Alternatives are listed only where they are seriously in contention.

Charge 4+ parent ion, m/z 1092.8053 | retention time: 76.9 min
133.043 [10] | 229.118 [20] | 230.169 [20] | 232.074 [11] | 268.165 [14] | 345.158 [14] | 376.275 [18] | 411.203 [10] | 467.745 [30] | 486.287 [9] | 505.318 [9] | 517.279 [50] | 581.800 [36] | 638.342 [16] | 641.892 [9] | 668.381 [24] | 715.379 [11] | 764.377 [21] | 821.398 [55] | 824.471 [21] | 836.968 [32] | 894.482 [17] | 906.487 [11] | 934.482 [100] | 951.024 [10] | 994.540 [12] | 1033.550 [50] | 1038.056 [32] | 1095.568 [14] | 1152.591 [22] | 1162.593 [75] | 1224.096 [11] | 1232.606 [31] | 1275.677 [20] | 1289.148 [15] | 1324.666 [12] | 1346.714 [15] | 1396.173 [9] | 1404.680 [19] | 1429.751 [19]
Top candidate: [TMT6plex]-AGQYDGLVELATIC[Carbamidomethyl]ALC[Carbamidomethyl]NDSSLDFNETK[TMT6plex]GVYEK[TMT6plex]
Probability correct: 0.99
Not ruled out: none
Molecular formula: C182[13C]12H306N43[15N]3O63S2
Explained intensity: 82%
Protein: Sarcoplasmic/endoplasmic reticulum calcium ATPase 1 (Atp2a1, Q8R429)
Precursor neutral mass: 4367.192 Da
Peak annotations: 376.275 (y1); 505.318 (y2); 668.381 (y3); 824.471 (y5); 641.892 (y7++); 836.968 (y10++); 894.482 (y11++); 951.024 (y12++); 994.540 (y13++); 1038.056 (y14++); 1095.568 (y15++); 1152.591 (y16++); 1232.606 (y17++); 1289.148 (y18++); 1324.666 (y19++); 1404.680 (y20++); 486.287 (b3); 764.377 (b5); 821.398 (b6); 934.482 (b7); 1033.550 (b8); 1162.593 (b9); 1275.677 (b10); 1346.714 (b11); 1224.096 (y17-NH3++); 1396.173 (y20-NH3++); 1429.751 (b12-H2O); 906.487 (a7); 229.118 (internal-VE); 232.074 (internal-C[Carbamidomethyl]A); 345.158 (internal-IC[Carbamidomethyl]A); 133.043 (immonium C(cam)); 230.169 (tag ion)

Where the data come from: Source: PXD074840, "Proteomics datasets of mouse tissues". Organism: Mus musculus. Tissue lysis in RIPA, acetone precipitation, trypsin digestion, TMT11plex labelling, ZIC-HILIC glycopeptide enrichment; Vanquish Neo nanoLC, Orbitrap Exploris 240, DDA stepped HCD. Cleavage enzyme: trypsin. Measured on Orbitrap Exploris 240 (HCD).